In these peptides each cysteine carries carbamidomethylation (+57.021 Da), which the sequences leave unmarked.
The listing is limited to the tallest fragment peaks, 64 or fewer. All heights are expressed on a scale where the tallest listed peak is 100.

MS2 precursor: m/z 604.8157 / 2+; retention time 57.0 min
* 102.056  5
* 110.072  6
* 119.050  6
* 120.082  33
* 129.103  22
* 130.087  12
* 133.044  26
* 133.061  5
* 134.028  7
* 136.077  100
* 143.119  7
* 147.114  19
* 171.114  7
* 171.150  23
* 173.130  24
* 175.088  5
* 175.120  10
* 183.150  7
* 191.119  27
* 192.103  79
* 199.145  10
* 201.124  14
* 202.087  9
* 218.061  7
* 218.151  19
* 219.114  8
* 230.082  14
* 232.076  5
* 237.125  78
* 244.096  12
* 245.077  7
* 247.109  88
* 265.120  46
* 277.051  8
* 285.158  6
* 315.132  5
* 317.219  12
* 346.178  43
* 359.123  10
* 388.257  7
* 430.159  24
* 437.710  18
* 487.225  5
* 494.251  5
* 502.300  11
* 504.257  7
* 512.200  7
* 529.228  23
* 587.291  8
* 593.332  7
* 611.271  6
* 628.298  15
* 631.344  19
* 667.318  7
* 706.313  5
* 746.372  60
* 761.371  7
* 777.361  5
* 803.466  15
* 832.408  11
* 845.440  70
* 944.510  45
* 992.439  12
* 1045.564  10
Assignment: YTVVDENAVAK
Certainty: confident
Other candidates: n/a
PTMs: none | Calculated monoisotopic mass: 1207.6085 Da | Precursor mass error: +6.9 ppm | Matched intensity: 64% | Cleavages seen: 10 of 10 | Observed mass: 1207.617 Da | Order taken from the database: none
Peak labels: 147.11 y1; 218.15 y2; 317.22 y3; 388.26 y4; 502.30 y5; 631.34 y6; 746.37 y7; 845.44 y8; 944.51 y9; 1045.56 y10; 265.12 b2; 129.10 y1-H2O; 130.09 y1-NH3; 201.12 y2-NH3; 247.11 b2-H2O; 346.18 b3-H2O; 237.13 a2; 143.12 int. AV-CO; 171.11 int. AV; 171.15 int. VV-CO; 199.15 int. VV; 244.10 int. EN; 245.08 int. DE; 285.16 int. NAV; 315.13 int. ENA; 359.12 int. DEN; 430.16 int. DENA; 102.06 imm E; 136.08 imm Y

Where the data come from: Organism of origin: Homo sapiens. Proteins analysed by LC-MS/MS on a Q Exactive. Fragmentation was done with HCD.